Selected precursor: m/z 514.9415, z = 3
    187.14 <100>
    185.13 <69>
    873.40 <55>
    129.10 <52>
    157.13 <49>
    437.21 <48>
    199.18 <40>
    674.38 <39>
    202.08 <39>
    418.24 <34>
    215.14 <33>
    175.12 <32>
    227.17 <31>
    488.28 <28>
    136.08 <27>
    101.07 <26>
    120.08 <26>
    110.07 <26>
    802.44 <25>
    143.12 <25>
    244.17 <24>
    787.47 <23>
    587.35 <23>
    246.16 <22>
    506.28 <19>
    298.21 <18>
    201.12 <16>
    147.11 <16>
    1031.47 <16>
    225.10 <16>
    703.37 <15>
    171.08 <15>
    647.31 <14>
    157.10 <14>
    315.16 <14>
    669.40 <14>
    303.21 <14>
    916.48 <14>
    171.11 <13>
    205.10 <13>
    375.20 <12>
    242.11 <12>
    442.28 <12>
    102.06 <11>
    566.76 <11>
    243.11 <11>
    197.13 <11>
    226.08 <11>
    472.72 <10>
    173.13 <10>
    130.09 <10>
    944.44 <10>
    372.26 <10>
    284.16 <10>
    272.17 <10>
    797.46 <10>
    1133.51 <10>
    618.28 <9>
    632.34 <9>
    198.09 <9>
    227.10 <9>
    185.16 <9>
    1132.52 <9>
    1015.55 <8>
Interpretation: IALLTSAPENN[+0.9840]DRK
Conf.: moderate
Could also be: IALLTSAPEN[+0.9840]NDRK [very weak]
These differ only in where the modification sits.
Precursor neutral mass: 1541.803 Da
Explained peaks for the first candidate:
b2	185.13
y7	873.40
y1-H2O	129.10
a2	157.13
y7++	437.21
y3	418.24
b3	298.21
y1	147.11
y9	1031.47
y5	647.31
y2	303.21
Imm-E	102.06
y10++	566.76
y8++	472.72
y1-NH3	130.09
y8	944.44
y10	1132.52

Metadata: Sample from Drosophila melanogaster. Enzyme used for proteolysis: trypsin. Note that the data were acquired on Q Exactive with HCD fragmentation.